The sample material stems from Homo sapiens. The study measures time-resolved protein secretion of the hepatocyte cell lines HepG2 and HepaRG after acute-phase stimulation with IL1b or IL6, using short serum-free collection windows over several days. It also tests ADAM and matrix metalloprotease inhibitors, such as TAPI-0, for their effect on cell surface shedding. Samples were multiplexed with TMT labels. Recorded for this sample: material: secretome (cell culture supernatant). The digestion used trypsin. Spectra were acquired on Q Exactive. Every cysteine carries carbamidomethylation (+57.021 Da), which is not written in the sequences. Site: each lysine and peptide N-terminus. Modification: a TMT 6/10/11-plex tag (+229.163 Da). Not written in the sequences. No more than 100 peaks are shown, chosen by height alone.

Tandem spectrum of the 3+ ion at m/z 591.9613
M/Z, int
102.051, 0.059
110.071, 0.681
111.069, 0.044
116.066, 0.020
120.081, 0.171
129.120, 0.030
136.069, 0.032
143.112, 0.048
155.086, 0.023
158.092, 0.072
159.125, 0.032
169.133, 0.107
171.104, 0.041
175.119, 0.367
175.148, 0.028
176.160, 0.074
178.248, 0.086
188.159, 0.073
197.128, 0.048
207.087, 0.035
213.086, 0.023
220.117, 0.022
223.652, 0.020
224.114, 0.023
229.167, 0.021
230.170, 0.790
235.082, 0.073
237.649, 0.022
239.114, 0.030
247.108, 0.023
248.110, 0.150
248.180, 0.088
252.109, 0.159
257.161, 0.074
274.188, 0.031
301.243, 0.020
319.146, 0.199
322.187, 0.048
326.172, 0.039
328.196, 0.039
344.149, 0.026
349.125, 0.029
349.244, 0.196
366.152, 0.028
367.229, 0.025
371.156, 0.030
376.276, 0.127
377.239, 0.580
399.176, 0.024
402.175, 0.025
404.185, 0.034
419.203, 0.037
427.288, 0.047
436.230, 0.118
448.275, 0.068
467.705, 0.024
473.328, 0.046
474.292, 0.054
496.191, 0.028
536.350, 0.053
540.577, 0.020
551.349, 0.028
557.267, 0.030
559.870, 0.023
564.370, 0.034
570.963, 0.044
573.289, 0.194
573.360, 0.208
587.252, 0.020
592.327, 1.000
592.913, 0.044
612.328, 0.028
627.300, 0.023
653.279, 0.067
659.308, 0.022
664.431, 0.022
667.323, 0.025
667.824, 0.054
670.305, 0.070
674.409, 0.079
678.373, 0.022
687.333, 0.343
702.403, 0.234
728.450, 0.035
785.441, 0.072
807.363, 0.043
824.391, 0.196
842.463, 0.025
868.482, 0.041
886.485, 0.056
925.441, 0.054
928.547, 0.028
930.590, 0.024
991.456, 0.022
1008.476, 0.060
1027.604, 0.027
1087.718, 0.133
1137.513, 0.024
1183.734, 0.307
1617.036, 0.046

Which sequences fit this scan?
{"FPVEM[+15.9949]THNHNFR": "high"}

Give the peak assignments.
110.071 (Imm-H); 120.081 (Imm-F); 158.092 (y1-NH3); 169.133 (int(PV-CO)); 175.119 (y1); 197.128 (int(PV)); 224.114 (int(HN-CO)); 230.170 (whole tag); 239.114 (int(TH)); 252.109 (int(HN)); 322.187 (y2); 326.172 (int(PVE)); 349.244 (a1); 366.152 (int(NHN)); 377.239 (b1); 399.176 (int(HNF)); 404.185 (y6-NH3++); 419.203 (y3-NH3); 436.230 (y3); 474.292 (b2); 573.289 (y4); 573.360 (b3); 670.305 (y5-NH3); 674.409 (a4); 687.333 (y5); 702.403 (b4); 785.441 (b5-CH4SO); 807.363 (y6-NH3); 824.391 (y6); 886.485 (b6-CH4SO); 925.441 (y7); 1008.476 (y8-CH4SO); 1137.513 (y9-CH4SO)

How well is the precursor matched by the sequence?
Calculated m/z 591.9613 implies an error of +0.1 ppm.